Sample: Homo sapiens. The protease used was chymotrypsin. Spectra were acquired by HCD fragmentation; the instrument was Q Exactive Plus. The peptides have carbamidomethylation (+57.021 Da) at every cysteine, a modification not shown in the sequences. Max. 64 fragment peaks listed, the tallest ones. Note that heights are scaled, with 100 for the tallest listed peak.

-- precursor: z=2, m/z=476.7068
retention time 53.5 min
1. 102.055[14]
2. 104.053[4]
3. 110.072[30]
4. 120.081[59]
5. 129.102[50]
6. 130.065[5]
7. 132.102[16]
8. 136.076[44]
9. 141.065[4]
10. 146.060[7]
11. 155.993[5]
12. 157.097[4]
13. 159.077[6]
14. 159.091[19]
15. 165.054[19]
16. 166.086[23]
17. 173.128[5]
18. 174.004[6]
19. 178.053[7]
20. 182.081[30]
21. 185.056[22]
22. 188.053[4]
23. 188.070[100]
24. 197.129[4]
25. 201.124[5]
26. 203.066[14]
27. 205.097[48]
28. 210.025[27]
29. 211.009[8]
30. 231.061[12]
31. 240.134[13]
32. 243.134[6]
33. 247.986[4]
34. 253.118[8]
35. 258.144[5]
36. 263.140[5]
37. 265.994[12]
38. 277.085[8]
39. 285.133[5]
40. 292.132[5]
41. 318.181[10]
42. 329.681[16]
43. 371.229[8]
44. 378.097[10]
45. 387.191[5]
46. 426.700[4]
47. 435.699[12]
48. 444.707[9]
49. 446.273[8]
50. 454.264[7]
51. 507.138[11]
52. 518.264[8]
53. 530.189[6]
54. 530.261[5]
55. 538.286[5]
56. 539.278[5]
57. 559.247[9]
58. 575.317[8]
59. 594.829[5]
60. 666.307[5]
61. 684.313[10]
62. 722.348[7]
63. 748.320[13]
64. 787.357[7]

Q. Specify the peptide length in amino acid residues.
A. A total of 7 residues.

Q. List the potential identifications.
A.
  DDM[Oxidation]EKIW [very strong, 98%]

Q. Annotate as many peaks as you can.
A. 205.097 [y1], 318.181 [y2], 446.273 [y3], 575.317 [y4], 722.348 [y5], 231.061 [b2], 378.097 [b3], 507.138 [b4], 748.320 [b6], 203.066 [a2], 444.707 [p-CH4SO(2+)], 102.055 [immonium E], 104.053 [immonium M], 159.091 [immonium W]

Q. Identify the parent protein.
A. Actin, cytoplasmic 2 (ACTG1, P63261), residues 80 to 86 (other genes whose proteins hold it: 12).

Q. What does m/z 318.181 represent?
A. What appears at m/z 318.181 is y2, namely the last 2 residues (IW), charge 1+.